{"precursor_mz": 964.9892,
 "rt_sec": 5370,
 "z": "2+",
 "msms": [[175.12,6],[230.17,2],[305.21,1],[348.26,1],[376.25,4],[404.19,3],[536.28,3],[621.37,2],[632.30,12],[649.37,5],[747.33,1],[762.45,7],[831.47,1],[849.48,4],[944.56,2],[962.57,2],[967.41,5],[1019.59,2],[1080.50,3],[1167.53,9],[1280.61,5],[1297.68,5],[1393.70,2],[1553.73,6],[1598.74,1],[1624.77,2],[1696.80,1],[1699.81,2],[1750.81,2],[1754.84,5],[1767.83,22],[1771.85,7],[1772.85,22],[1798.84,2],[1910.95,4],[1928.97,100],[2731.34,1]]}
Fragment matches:
mz,ion
175.12,y1 +R
404.19,y3 +ND
632.30,y5 +VE
747.33,y6 +D
967.41,y8 +GY
1080.50,y9 +L
1167.53,y10 +S
1280.61,y11 +I
1393.70,y12 +L
1553.73,y13 +C(cam)
376.25,b1 +(tmtpro)-A
536.28,b2 +C(cam)
649.37,b3 +L
762.45,b4 +I
849.48,b5 +S
962.57,b6 +L
1019.59,b7 +G
1297.68,b9 +YD
831.47,b5-H2O
944.56,b6-H2O
348.26,a1
621.37,a3
1928.97,precursor
305.21,intact tag
Peptide call: (tmtpro)-AC(cam)LISLGYDVENDR [99%]
Modified residues: a TMTpro tag on the N-terminus and carbamidomethylation on C2; Elemental formula: C76[13C]7H134N20[15N]2O28S; Theoretical neutral mass: 1927.9634 Da; Error: +0.2 ppm; Matched intensity: 72%; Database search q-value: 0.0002; Neutral mass: 1927.964 Da

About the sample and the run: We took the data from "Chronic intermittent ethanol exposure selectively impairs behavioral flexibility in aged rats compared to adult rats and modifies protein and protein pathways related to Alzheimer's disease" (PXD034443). Organism of origin: Rattus norvegicus. Enzyme: trypsin. Data acquired on Q Exactive HF.